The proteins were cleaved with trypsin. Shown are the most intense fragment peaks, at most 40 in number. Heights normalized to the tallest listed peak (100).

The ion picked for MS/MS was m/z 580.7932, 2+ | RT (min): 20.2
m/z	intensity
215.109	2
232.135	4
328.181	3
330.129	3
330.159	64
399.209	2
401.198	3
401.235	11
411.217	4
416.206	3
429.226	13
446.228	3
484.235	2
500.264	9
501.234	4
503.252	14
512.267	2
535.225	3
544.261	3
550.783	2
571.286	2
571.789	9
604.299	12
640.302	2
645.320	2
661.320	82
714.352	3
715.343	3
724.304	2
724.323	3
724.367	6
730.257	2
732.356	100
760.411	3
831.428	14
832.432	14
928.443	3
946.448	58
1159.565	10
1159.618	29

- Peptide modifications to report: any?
  No, none to report.

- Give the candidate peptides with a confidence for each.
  {"TLDVAGTGVDGR": "99%"}

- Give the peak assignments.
  215.109,y2-NH3
232.135,y2
328.181,internal-LDV
330.159,b3
401.235,a4
411.217,b4-H2O
429.226,b4
446.228,y4
500.264,b5
503.252,y5
571.789,p-H2O(2+)
604.299,y6
661.320,y7
714.352,y8-H2O
732.356,y8
831.428,y9
832.432,y9 iso1
928.443,y10-H2O
946.448,y10

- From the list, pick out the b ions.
  b3, b4 and b5.

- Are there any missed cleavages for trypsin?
  Count: 0.